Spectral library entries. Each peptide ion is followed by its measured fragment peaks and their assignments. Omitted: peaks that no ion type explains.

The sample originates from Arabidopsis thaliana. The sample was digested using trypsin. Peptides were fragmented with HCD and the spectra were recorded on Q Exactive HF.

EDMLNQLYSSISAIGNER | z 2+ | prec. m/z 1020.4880
104.054 / 4 [imm(M)]; 136.076 / 5 [imm(Y)]; 175.118 / 10 [y1+]; 243.109 / 12 [internal NQ]; 245.077 / 20 [b2+]; 304.162 / 3 [y2+]; 356.193 / 14 [internal LNQ]; 358.106 / 13 [b3-H2O+]; 359.175 / 3 [internal MLN]; 376.118 / 33 [b3+]
418.200 / 3 [y3+]; 471.192 / 10 [b4-H2O+]; 475.225 / 82 [y4+]; 487.237 / 3 [internal MLNQ]; 489.199 / 5 [b4+]; 586.218 / 4 [b5-NH3+]; 588.312 / 22 [y5+]; 603.248 / 5 [b5+]; 659.350 / 21 [y6+]; 713.294 / 15 [b6-H2O+]
714.277 / 11 [b6-NH3+]; 731.301 / 15 [b6+]; 746.379 / 53 [y7+]; 826.371 / 11 [b7-H2O+]; 827.364 / 15 [b7-NH3+]; 844.385 / 14 [b7+]; 859.465 / 16 [y8+]; 946.498 / 29 [y9+]; 990.438 / 3 [b8-NH3+]; 1007.453 / 5 [b8+]
1033.524 / 78 [y10+]; 1178.577 / 4 [y11-H2O+]; 1196.591 / 100 [y11+]; 1309.670 / 50 [y12+]; 1437.731 / 17 [y13+]; 1551.781 / 19 [y14+]
Certainty: very strong

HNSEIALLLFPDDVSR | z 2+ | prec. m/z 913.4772
110.071 / 68 [imm(H)]; 120.081 / 15 [imm(F)]; 175.119 / 16 [y1+]; 252.109 / 100 [b2+]; 361.220 / 14 [y3+]; 468.184 / 32 [b4+]; 476.248 / 15 [y4+]; 581.267 / 45 [b5+]; 652.306 / 38 [b6+]; 688.327 / 74 [y6+]
765.390 / 41 [b7+]; 835.396 / 70 [y7+]; 878.468 / 45 [b8+]; 904.475 / 10 [parent-H2O++]; 948.481 / 49 [y8+]; 991.556 / 39 [b9+]; 1061.557 / 61 [y9+]; 1138.614 / 12 [b10+]; 1174.638 / 15 [y10+]; 1245.685 / 56 [y11+]
Certainty: very strong

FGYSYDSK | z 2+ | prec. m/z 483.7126
120.081 / 100 [imm(F)]; 129.102 / 17 [y1-H2O+]; 130.087 / 11 [y1-NH3+]; 136.076 / 42 [imm(Y)]; 147.113 / 16 [y1+]; 177.103 / 11 [a2+]; 205.097 / 11 [b2+]; 223.108 / 3 [internal YS-CO]; 234.145 / 24 [y2+]; 251.103 / 2 [internal YS]
349.172 / 7 [y3+]; 366.129 / 3 [internal SYD]; 512.235 / 7 [y4+]; 599.267 / 22 [y5+]; 762.325 / 17 [y6+]; 819.353 / 35 [y7+]
Certainty: very strong